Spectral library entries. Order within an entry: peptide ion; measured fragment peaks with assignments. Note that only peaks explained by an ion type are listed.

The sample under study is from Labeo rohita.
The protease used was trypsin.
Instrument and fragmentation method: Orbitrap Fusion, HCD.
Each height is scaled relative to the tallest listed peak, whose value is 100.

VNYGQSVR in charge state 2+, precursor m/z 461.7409
1) 136.074 <29> immonium Y
2) 175.117 <22> y1
3) 186.122 <11> a2
4) 197.090 <17> b2-NH3
5) 214.116 <42> b2
6) 250.116 <13> int NY-CO
7) 274.185 <4> y2
8) 278.111 <4> int NY
9) 361.216 <16> y3
10) 472.249 <5> y4-NH3
11) 489.273 <18> y4
12) 529.268 <4> y5-NH3
13) 546.295 <68> y5
14) 692.335 <5> y6-NH3
15) 709.357 <100> y6
16) 806.371 <25> y7-NH3
17) 823.398 <51> y7
Match probability: 0.99

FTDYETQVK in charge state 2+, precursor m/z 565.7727
1) 120.079 <100> immonium F
2) 129.101 <43> y1-H2O
3) 130.085 <21> y1-NH3
4) 136.074 <36> immonium Y
5) 147.111 <20> y1
6) 221.126 <30> a2
7) 249.121 <17> b2
8) 475.285 <9> y4
9) 586.321 <10> y5-H2O
10) 604.329 <20> y5
11) 767.388 <18> y6
12) 882.413 <38> y7
13) 983.458 <18> y8
Match probability: 0.99